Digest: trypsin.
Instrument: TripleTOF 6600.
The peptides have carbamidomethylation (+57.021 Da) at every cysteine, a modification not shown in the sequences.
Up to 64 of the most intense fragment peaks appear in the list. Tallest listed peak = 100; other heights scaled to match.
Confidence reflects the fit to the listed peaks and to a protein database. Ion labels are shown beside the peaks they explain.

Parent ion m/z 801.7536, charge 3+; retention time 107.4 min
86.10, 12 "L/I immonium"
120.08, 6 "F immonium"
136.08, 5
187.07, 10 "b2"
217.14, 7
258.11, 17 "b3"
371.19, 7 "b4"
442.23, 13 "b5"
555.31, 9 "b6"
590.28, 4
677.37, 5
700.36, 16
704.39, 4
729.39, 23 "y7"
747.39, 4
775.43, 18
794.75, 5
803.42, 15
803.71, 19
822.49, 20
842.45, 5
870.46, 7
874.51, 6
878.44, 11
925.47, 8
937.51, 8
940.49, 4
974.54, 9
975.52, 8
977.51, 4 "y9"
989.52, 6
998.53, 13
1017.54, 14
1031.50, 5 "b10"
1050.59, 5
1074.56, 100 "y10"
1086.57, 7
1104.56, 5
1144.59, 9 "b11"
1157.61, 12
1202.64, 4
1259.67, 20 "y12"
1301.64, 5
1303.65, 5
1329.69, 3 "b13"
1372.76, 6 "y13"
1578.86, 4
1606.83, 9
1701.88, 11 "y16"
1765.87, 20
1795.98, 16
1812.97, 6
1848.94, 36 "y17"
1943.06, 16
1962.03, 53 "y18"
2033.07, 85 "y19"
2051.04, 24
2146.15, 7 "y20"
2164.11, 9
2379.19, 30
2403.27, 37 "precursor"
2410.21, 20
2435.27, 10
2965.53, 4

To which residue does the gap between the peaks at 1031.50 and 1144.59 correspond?
Subtraction gives 113.09, which matches the residue mass of leucine or isoleucine (L/I) (113.08).

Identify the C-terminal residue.
R (arginine).

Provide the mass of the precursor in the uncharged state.
2402.239 Da, found by subtracting 1.00728 from the m/z and multiplying the difference by 3.

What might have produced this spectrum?
DAALALFDDVIGKPTFPADSLAR - very high, 99%

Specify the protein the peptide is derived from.
Uncharacterized protein (PS683_02212, A0A5E6SDU7), residues 161 to 183 (other genes whose proteins hold it: 3).

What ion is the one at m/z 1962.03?
The ion at m/z 1962.03 is y18, corresponding to the last 18 residues (LFDDVIGKPTFPADSLAR), charge 1+.